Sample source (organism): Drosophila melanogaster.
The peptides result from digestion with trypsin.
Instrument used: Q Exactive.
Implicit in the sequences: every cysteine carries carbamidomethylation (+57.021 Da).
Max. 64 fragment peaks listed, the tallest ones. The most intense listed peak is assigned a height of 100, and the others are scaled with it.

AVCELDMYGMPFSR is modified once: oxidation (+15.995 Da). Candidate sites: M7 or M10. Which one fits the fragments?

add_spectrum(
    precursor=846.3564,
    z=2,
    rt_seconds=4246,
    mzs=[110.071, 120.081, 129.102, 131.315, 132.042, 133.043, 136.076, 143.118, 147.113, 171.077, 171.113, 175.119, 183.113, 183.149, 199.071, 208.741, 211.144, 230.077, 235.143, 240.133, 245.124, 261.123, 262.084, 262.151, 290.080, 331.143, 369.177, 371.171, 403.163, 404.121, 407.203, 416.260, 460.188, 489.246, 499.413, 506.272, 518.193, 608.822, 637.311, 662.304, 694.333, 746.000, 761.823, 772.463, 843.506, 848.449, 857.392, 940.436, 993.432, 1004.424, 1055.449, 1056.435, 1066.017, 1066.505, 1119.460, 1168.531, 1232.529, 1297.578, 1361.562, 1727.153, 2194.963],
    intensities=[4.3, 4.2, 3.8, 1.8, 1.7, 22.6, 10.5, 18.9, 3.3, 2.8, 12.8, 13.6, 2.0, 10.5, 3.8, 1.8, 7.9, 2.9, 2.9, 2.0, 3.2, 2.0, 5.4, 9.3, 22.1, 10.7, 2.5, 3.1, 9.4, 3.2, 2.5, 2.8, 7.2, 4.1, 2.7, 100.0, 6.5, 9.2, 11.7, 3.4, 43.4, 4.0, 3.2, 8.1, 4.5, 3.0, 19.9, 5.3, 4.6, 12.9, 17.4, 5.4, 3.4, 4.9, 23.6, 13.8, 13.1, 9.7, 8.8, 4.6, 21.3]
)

The site turns out to be M7: AVCELDM[Oxidation]YGMPFSR. Ion evidence (y5 at 637.311, y6 at 694.333 and y7 at 857.392) fits M7, not M10.

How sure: fairly high
Peaks accounted for: 175.119 [y1], 262.151 [y2], 506.272 [y4], 637.311 [y5], 694.333 [y6], 857.392 [y7], 1004.424 [y8], 1119.460 [y9], 1232.529 [y10], 1361.562 [y11], 171.113 [b2], 331.143 [b3], 460.188 [b4], 245.124 [y2-NH3], 489.246 [y4-NH3], 940.436 [y8-CH4SO], 1297.578 [y11-CH4SO], 143.118 [a2], 262.084 [int. CE-CO], 290.080 [int. CE], 403.163 [int. CEL], 518.193 [int. CELD], 120.081 [imm. F], 133.043 [imm. C(cam)], 136.076 [imm. Y]